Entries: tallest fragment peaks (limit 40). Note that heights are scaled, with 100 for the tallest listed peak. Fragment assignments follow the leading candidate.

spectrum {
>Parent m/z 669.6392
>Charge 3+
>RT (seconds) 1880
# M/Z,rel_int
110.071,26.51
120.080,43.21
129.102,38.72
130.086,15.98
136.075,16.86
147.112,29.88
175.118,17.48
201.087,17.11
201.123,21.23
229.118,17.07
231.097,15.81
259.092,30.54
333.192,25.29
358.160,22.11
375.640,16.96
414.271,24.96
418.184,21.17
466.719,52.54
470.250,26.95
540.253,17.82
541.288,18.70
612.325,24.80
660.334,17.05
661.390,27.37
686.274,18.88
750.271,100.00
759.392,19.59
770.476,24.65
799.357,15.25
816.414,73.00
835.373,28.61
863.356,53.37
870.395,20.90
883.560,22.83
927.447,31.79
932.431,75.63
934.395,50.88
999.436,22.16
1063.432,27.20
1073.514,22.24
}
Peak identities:
imm. H: 110.071
imm. F: 120.080
y1-H2O: 129.102
y1-NH3: 130.086
y1: 147.112
internal-AE: 201.087
y2: 333.192
b6^2: 375.640
y3: 470.250
y4: 541.288
y5: 612.325
b6-CH4SO: 686.274
b6: 750.271
y6: 759.392
b7-CH4SO: 799.357
y7: 816.414
b7: 863.356
b8-CH4SO: 870.395
y8-NH3: 927.447
b8: 934.395
b9-CH4SO: 999.436
b9: 1063.432
y9: 1073.514
Proposed peptide: SDRM(ox)DEIAEQGFAAHWK (confidence 99%)
PTMs: oxidation on M4 | Chemical formula: C86H127N25O29S | Theoretical neutral mass: 2005.8952 Da | Intensity explained: 62% | Bond coverage: 11 of 16 | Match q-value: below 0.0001 | Measured neutral mass: 2005.896 Da | Residues the ladder does not order: S1-E6
Probably co-isolated: EVEVIKEVPAVK [z=2] - b2 229.118, b3 358.160, y4 414.271, y7 770.476, y8 883.560

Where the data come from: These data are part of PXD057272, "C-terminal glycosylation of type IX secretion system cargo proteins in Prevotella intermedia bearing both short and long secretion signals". Sampled organism(s): Prevotella intermedia ATCC 25611 = DSM 20706. Sample conditions: strain: ATCC 25611; medium: brain-heart infusion and tryptic soy broth with hemin, vitamin K and cysteine; time: 24 h growth. The peptides come from proteins digested with trypsin. Acquisition was done on Orbitrap Fusion Lumos.